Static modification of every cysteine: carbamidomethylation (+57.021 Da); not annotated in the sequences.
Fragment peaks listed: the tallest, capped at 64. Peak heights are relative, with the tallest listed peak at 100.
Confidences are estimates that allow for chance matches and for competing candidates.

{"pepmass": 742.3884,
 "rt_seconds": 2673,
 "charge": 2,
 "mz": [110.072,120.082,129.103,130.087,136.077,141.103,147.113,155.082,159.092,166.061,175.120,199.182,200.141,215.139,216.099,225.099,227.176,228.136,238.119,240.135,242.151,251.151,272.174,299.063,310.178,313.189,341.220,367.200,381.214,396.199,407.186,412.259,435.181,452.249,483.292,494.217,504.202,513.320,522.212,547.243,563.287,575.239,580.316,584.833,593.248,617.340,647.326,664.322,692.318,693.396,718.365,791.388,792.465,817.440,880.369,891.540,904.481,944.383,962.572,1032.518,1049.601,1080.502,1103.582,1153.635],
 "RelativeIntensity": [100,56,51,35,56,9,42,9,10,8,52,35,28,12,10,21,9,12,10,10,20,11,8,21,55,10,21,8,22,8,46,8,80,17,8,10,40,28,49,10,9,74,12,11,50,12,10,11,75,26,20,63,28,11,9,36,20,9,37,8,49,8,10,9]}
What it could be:
  (-17.03)-QWHSAVVIQAAYK: firm, 99%
Calculated monoisotopic mass: 1482.7619 Da | Explained intensity: 73% | Protein: Abnormal spindle-like microcephaly-associated protein (ASPM, Q8IZT6) | Position in protein: 2530-2542 | Protein's organism: Homo sapiens | Order not fixed by the main ion series: Q1-H3
Marked peaks: 110.072 imm H; 435.181 b3+; 692.318 b6+; 575.239 b5-H2O+; 791.388 b7+; 136.077 imm Y; 310.178 y2+; 129.103 y1-H2O+; 593.248 b5+; 1049.601 y10+; 522.212 b4+; 407.186 a3+; 147.113 y1+; 504.202 b4-H2O+; 962.572 y9+; 891.540 y8+; 130.087 y1-NH3+; 792.465 y7+; 693.396 y6+; 381.214 y3+; 341.220 internal VIQ; 225.099 internal HS; 904.481 b8+; 242.151 internal IQ; 452.249 y4+; 580.316 y5+; 664.322 a6+; 584.833 y11-H2O++; 159.092 imm W; 1103.582 b10+; 313.189 internal IQA; 494.217 a4+; 563.287 y5-NH3+; 412.259 internal VIQA; 1032.518 b9+; 396.199 b7++

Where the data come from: The specimen is from Homo sapiens. Proteins were proteolysed with trypsin. Fragmentation used: HCD.